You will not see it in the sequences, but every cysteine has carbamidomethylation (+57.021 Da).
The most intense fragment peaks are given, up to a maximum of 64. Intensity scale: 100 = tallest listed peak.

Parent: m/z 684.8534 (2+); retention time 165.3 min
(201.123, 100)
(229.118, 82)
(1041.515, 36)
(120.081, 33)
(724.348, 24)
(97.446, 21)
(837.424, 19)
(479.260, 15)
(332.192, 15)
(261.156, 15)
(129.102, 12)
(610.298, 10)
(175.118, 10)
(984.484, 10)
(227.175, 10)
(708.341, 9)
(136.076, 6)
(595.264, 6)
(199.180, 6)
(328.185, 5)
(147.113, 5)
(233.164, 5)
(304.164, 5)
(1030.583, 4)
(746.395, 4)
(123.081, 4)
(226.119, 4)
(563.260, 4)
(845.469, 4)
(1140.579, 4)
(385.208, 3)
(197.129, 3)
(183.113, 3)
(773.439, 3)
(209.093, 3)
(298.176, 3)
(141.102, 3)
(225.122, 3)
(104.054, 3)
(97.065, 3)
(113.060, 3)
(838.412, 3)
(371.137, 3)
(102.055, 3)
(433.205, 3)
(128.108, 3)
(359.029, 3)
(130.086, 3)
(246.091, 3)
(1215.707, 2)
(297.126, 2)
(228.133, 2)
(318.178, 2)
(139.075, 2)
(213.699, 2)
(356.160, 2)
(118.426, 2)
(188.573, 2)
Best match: DLVGFLNMFANK
Match confidence: near certain, 99%
Elemental formula: C63H97N15O17S | Mass error: +1.1 ppm | Matched intensity: 72% | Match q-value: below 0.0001 | Protein: E3 ubiquitin-protein ligase HECW2 (Hecw2, Q6I6G8) | Position in protein: 978-989 | Organism: Mus musculus | Precursor neutral mass: 1367.692 Da
Peak identities: 104.054 imm(M) | 120.081 imm(F) | 129.102 y1-H2O | 130.086 y1-NH3 | 147.113 y1 | 201.123 a2 | 228.133 internal LN | 229.118 b2 | 246.091 internal NM | 261.156 y2 | 304.164 internal VGF | 318.178 internal GFL | 328.185 b3 | 332.192 y3 | 385.208 b4 | 479.260 y4 | 610.298 y5 | 724.348 y6 | 837.424 y7 | 984.484 y8 | 1041.515 y9 | 1140.579 y10

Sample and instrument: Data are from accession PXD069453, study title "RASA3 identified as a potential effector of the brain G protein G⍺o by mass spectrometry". The sample under study is from Mus musculus. The sample: material: whole brain lysate immunoprecipitate; treatment: anti-Gαo IP, GDP; dose: 100 µM nucleotide; extract: gel plug in-gel tryptic digest. The protease here was trypsin. Peptides were fragmented with HCD and the spectra were recorded on Q Exactive Plus.